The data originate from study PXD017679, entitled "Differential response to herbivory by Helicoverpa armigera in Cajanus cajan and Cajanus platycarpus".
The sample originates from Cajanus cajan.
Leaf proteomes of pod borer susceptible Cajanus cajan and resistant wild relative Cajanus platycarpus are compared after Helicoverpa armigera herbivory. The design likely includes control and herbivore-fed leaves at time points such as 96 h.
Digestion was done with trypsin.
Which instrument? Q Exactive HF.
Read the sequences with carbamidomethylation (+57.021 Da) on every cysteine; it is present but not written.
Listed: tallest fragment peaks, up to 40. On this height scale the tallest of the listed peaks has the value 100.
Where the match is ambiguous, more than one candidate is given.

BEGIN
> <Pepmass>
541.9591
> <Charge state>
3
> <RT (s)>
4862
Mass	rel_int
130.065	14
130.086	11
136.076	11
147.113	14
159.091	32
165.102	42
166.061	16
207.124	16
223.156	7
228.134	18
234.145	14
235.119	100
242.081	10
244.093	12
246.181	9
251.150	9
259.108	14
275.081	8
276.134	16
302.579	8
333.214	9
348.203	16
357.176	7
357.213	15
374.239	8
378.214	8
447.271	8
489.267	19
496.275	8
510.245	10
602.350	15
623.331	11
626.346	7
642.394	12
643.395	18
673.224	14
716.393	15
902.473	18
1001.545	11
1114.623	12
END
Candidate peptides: {"FQPHLVWNLDQVK": 0.99}
Theoretical neutral mass: 1622.8569 Da; Intensity explained: 43%; Neutral mass: 1622.855 Da
Marked peaks: 147.113 is y1, 246.181 is y2, 374.239 is y3, 489.267 is y4, 602.350 is y5, 716.393 is y6, 902.473 is y7, 1001.545 is y8, 1114.623 is y9, 626.346 is y10²⁺, 276.134 is b2, 510.245 is b4, 623.331 is b5, 130.086 is y1-NH3, 357.213 is y3-NH3, 259.108 is b2-NH3, 348.203 is int. PHL, 357.176 is int. LDQ, 447.271 is int. PHLV, 159.091 is W immonium